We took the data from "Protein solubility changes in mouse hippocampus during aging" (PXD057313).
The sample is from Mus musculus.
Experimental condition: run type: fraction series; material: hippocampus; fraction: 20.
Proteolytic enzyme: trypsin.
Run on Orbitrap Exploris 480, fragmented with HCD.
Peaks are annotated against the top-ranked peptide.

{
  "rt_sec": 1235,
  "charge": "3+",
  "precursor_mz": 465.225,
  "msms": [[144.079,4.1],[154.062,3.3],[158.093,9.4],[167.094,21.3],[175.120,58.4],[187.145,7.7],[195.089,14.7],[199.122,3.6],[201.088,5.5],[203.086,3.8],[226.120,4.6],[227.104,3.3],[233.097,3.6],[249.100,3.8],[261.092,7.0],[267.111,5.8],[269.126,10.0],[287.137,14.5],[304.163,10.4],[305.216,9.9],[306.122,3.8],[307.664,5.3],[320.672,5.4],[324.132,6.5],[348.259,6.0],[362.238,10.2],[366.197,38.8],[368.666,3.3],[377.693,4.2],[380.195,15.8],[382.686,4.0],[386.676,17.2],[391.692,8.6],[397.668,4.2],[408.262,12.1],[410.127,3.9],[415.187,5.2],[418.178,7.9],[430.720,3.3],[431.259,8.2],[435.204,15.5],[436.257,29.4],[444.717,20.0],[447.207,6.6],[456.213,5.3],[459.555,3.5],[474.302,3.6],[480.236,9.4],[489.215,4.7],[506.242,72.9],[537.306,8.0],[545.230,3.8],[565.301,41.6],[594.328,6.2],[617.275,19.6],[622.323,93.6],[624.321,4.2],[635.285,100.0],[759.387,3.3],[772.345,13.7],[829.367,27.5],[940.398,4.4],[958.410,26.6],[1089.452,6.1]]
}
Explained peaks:
m/z 175.12: y1
m/z 304.16: y2
m/z 435.20: y3
m/z 506.24: y4
m/z 635.29: y5
m/z 772.35: y6
m/z 386.68: y6^2
m/z 829.37: y7
m/z 415.19: y7^2
m/z 958.41: y8
m/z 436.26: b1
m/z 565.30: b2
m/z 622.32: b3
m/z 759.39: b4
m/z 380.20: b4^2
m/z 444.72: b5^2
m/z 480.24: b6^2
m/z 158.09: y1-NH3
m/z 287.14: y2-NH3
m/z 418.18: y3-NH3
m/z 489.22: y4-NH3
m/z 617.28: y5-H2O
m/z 940.40: y8-H2O
m/z 408.26: a1
m/z 537.31: a2
m/z 594.33: a3
m/z 167.09: int. GH-CO
m/z 195.09: int. GH
m/z 201.09: int. EA
m/z 203.09: int. AM
m/z 233.10: int. ME-CO
m/z 249.10: int. HE-H2O
m/z 261.09: int. ME
m/z 267.11: int. HE
m/z 306.12: int. EGH-H2O
m/z 324.13: int. EGH
m/z 305.22: whole tag
Candidate: [+304.2071]-MEGHEAMER - very high, 99%
Mods: a TMTpro tag on the N-terminus | Theoretical neutral mass: 1392.6451 Da | Intensity explained: 81% | Bonds covered: 8 of 8 | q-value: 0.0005 | Protein's organism: Mus musculus